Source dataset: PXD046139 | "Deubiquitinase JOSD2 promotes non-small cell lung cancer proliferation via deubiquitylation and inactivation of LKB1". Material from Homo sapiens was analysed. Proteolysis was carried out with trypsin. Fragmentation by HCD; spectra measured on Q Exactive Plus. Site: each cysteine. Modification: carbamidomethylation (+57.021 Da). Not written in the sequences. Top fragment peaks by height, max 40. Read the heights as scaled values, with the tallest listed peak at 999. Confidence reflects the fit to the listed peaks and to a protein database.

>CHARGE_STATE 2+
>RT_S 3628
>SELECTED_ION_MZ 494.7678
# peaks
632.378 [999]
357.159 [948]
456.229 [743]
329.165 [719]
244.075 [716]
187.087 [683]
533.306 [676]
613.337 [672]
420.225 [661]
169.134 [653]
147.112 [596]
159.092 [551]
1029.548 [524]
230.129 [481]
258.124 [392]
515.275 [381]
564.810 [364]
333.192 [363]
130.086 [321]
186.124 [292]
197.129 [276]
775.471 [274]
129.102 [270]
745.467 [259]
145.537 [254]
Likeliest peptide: [+26.0157]-CGLVLSWK [90%]
PTMs: an acetaldehyde adduct on the N-terminus
Theoretical neutral mass: 987.5212 Da
Backbone bonds with an ion: 6 of 7
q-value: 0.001
Measured neutral mass: 987.521 Da
Fragment assignments: 129.102 (y1-H2O), 130.086 (y1-NH3), 147.112 (y1), 159.092 (immonium W), 244.075 (b2), 329.165 (a3), 333.192 (y2), 357.159 (b3), 420.225 (y3), 456.229 (b4), 533.306 (y4), 632.378 (y5), 745.467 (y6)